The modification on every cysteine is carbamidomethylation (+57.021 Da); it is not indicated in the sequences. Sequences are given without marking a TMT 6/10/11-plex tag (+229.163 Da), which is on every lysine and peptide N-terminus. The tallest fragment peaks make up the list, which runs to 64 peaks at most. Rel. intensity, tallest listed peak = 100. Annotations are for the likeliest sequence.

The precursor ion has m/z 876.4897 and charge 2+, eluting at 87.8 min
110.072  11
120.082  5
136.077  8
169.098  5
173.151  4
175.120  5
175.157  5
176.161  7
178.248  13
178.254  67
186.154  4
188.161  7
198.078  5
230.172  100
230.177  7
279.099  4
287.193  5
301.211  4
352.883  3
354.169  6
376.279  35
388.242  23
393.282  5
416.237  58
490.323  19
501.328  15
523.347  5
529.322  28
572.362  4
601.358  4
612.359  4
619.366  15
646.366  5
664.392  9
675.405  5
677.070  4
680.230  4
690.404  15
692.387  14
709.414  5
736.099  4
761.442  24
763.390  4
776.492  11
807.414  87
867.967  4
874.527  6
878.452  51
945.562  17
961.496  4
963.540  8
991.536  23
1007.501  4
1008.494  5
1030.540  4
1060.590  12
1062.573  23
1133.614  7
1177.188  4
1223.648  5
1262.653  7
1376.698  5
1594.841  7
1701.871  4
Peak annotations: y1 376.279, y2 490.323, y3 619.366, y4 690.404, y5 761.442, y6 874.527, y7 945.562, y8 1060.590, y9 1223.648, b1 287.193, b2 416.237, b3 529.322, b4 692.387, b5 807.414, b6 878.452, b7 991.536, b8 1062.573, b9 1133.614, b10 1262.653, b11 1376.698, y3-H2O 601.358, a2 388.242, a3 501.328, a4 664.392, a7 963.540, parent-NH3++ 867.967, int(YD) 279.099, Imm-Y 136.077, whole tag 230.172
Sequence: GEIYDAIAAENK
ID confidence: 0.99
Formula: C72[13C]8H128N16[15N]2O25; Theoretical neutral mass: 1750.9507 Da; Mass error: +8.1 ppm; Intensity explained: 72%; Bonds covered: 11 of 11; Residues whose order the peaks leave open: none

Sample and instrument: The sample comes from Desulfitobacterium hafniense DCB-2. Recorded for this sample: strain: DCB-2; material: cells; extract: OFF-Gel peptide fraction; fraction: 01. Digestion: trypsin. MS2 spectra: HCD, acquired on Orbitrap Fusion Lumos.